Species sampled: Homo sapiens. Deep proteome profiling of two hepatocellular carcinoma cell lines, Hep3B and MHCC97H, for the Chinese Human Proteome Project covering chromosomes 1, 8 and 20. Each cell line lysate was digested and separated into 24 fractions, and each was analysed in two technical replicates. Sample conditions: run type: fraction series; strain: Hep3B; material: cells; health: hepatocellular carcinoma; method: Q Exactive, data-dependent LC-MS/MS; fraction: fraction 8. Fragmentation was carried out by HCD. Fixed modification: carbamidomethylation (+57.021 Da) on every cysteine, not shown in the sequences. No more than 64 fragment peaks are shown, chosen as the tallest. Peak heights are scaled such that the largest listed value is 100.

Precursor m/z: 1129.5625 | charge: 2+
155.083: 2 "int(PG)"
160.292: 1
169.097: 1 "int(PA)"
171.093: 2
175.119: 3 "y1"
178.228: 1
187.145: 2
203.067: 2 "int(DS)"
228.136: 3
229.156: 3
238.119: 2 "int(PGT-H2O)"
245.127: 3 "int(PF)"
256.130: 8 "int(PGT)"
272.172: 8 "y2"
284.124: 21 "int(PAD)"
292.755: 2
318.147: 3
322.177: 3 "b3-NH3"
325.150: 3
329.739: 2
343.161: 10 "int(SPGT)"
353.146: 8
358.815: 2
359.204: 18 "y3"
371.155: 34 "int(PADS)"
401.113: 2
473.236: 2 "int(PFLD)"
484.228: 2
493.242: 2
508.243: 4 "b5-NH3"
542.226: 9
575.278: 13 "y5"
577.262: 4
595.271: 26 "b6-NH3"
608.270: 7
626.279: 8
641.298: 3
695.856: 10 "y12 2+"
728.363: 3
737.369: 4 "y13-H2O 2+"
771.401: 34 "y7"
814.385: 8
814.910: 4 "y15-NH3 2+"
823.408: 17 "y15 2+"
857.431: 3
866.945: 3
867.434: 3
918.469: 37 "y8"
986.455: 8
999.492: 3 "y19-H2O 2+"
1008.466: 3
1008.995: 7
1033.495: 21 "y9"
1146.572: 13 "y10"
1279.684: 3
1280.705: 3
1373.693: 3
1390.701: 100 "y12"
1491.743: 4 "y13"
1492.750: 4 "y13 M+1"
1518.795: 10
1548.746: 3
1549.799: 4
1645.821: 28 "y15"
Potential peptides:
* QLPADSPGTPFLDFPVTDSPR as its M+1 isotope, probability 0.90
Formula: C102H153N25O33
Calculated monoisotopic mass: 2256.1063 Da
Taxon: Homo sapiens
Precursor neutral mass: 2257.110 Da (M+1 peak)
Order not shown by the fragments: Q1-S6, P7-G8, P10-F11, P15-V16, T17-D18